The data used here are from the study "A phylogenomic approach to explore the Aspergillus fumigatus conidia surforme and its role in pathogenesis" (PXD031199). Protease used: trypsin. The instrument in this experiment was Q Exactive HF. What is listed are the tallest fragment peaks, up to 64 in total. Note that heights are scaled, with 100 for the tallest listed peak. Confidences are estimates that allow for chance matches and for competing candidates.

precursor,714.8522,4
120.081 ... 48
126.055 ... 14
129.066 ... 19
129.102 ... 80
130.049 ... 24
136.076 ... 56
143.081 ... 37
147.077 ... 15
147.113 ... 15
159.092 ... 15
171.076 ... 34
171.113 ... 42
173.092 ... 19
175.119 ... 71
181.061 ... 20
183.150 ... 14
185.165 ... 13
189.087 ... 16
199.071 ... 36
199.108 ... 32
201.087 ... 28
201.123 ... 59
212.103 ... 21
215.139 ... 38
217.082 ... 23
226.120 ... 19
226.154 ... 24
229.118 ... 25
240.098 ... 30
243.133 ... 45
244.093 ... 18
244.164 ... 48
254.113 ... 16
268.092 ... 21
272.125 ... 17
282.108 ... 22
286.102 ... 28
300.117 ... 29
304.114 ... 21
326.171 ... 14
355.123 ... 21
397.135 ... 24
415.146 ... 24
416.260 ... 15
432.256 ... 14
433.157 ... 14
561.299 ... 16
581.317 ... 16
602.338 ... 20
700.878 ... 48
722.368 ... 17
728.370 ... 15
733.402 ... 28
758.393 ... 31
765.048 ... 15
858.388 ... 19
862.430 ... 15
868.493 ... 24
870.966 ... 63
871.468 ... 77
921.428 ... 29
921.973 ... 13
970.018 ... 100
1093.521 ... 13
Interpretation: [Acetyl]-SSTDLEQDPTPKDIAQRELEEKER
Confidence: strong, 90%
PTMs: acetylation on the N-terminus
Theoretical neutral mass: 2855.3785 Da
Mass error: +0.4 ppm
Intensity explained: 35%
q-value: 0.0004
Protein: Nuclear movement protein nudC (AFUA_6G07120, Q4WN97)
Order not shown by the fragments: T3-D4, L5-D8, P9-T10, P11-K12, I14-E20, K22-E23
Marked peaks: 175.119 -> y1 +R; 432.256 -> y3 +KE; 561.299 -> y4 +E; 700.878 -> y11²⁺; 758.393 -> y12²⁺ +D; 870.966 -> y14²⁺ +PK; 970.018 -> y16²⁺ +PT; 130.049 -> b1 +[Acetyl]-S; 217.082 -> b2 +S; 433.157 -> b4 +TD; 199.071 -> b2-H2O; 300.117 -> b3-H2O; 415.146 -> b4-H2O; 189.087 -> a2; 286.102 -> STD-H2O internal; 304.114 -> STD internal; 871.468 -> y14²⁺ 13C